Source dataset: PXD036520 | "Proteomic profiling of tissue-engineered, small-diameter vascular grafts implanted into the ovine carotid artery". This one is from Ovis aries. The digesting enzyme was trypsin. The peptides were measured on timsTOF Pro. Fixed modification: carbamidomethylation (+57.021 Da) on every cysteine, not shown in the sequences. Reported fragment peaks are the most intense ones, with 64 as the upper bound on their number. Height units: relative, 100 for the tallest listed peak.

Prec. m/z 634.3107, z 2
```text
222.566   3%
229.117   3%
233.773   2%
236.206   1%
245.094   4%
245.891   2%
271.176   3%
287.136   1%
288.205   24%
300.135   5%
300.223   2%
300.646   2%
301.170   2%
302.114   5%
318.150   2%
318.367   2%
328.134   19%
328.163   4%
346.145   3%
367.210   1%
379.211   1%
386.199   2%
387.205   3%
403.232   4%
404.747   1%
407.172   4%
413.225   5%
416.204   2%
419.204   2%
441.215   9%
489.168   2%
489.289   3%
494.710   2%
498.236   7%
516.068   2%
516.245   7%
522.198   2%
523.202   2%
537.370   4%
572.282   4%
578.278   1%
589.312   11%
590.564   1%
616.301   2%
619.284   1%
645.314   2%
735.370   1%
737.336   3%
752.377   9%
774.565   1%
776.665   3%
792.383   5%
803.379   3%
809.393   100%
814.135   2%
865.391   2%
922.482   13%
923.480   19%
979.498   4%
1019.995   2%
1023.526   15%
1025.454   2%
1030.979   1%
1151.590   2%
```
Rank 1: (ac)-AMTLGYWDLR
Estimated confidence: very high, 99%
Other possibilities: none in contention
Elemental formula: C58H86N14O16S | Mass error: +0.1 ppm | Share of listed intensity explained: 69% | Bonds covered: 7 of 9 | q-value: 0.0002 | Source protein: Uncharacterized protein (LOC101107401, A0AC11B553) | Order not shown by the fragments: A1-M2, L9-R10
Peak identities:
809.393,y6
288.205,y2
328.134,b3-H2O
1023.526,y8
922.482,y7
589.312,y4
441.215,b4-H2O
752.377,y5
498.236,b5-H2O
516.245,b5
302.114,WD internal
245.094,b2
403.232,y3
407.172,GYW internal
572.282,y4-NH3
271.176,y2-NH3
229.117,DL internal
346.145,b3
318.150,a3
522.198,GYWD internal
865.391,b7